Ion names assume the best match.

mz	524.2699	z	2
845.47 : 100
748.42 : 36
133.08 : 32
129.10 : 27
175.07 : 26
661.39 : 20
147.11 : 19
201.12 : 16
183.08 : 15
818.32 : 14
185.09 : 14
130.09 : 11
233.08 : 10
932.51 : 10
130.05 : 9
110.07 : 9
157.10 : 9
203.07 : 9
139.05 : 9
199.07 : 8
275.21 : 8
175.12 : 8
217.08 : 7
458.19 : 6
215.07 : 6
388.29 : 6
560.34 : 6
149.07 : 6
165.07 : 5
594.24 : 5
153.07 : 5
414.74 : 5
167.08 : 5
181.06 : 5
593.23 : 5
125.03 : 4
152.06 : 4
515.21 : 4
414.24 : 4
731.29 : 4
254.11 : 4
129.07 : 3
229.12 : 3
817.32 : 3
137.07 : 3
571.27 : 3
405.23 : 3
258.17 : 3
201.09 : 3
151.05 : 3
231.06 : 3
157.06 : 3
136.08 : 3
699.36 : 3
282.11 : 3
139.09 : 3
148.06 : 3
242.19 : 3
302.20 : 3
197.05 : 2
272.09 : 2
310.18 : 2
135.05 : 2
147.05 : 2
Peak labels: y1 +K at 147.11 | y2 +K at 275.21 | y3 +I at 388.29 | y5 +GD at 560.34 | y6 +T at 661.39 | y7 +S at 748.42 | y8 +P at 845.47 | y9 +S at 932.51 | b2 +DS at 203.07 | y1-H2O at 129.10 | y1-NH3 at 130.09 | y8-H2O++ at 414.24 | b3-H2O at 282.11 | a2 at 175.07 | int SP-CO at 157.10 | int SP-H2O at 167.08 | int SP at 185.09 | int DI-CO at 201.12 | int DI at 229.12 | int IK at 242.19 | int PSTGD at 458.19 | int PSTGDI at 571.27
First choice: DSPSTGDIKK (0.99)
Modifications: none
Calculated monoisotopic mass: 1046.5244 Da
Matched intensity: 59%
Bond coverage: 8 of 9
Species: Danio rerio
Residues whose order the peaks leave open: G6-D7

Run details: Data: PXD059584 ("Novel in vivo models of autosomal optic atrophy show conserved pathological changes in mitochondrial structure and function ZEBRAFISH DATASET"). Sample source (organism): Danio rerio. The study tests how loss of Opa1, the gene behind autosomal optic atrophy, affects mitochondrial proteins in vivo, using zebrafish opa1 crispant larvae. Heads of opa1 crispant and buffer-injected control larvae at about 123 hours post fertilisation were compared by label-free proteomics. Recorded for this sample: material: larval heads. enzyme=trypsin. Instrument | Q Exactive. The peak lists were processed by MaxQuant, which moves fragments of known charge to their 1+ m/z.